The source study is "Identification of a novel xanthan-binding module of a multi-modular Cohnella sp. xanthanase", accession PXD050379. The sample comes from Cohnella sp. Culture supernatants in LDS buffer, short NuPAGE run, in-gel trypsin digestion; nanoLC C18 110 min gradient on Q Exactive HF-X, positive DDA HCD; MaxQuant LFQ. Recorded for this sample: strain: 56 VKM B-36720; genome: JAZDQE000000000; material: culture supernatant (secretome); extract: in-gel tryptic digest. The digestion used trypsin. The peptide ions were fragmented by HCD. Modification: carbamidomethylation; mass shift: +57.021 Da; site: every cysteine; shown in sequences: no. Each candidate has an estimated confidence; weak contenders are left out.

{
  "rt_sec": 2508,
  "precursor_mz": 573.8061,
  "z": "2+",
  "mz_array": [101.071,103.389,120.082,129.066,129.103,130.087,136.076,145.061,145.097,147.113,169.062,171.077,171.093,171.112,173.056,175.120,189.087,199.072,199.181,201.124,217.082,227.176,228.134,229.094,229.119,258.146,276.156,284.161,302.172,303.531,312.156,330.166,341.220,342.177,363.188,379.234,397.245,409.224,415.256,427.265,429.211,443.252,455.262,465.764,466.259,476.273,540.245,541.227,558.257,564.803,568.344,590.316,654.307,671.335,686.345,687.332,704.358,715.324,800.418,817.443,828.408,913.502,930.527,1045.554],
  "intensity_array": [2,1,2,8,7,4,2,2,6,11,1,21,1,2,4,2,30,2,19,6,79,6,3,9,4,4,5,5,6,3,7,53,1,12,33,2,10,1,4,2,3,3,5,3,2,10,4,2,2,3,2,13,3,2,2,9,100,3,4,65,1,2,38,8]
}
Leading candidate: TDLINNISEK
Match confidence: 0.99
Molecular formula: C48H83N13O19
Calculated monoisotopic mass: 1145.5928 Da
Explained intensity: 86%
Cleavages seen: 9 of 9
Protein match: HU family DNA-binding protein (KB449_30905, A0ABT6TRA5)
Residues whose order the peaks leave open: none
Peak assignments:
- y1-18, 129.10
- y1-17, 130.09
- y1, 147.11
- a2, 189.09
- b2-18, 199.07
- internal LI-28, 199.18
- internal IS, 201.12
- b2, 217.08
- internal LI, 227.18
- internal IN, 228.13
- internal NN, 229.09
- internal DL, 229.12
- y2-18, 258.15
- y2, 276.16
- a3, 302.17
- b3-18, 312.16
- b3, 330.17
- internal LIN, 341.22
- internal INN, 342.18
- y3, 363.19
- y7(2+), 409.22
- a4, 415.26
- internal NNIS, 429.21
- b4, 443.25
- internal LINN, 455.26
- y8(2+), 465.76
- y4, 476.27
- precursor-18(2+), 564.80
- y5, 590.32
- b6-17, 654.31
- b6, 671.34
- y6-18, 686.35
- y6-17, 687.33
- y6, 704.36
- y7-17, 800.42
- y7, 817.44
- y8-17, 913.50
- y8, 930.53
- y9, 1045.55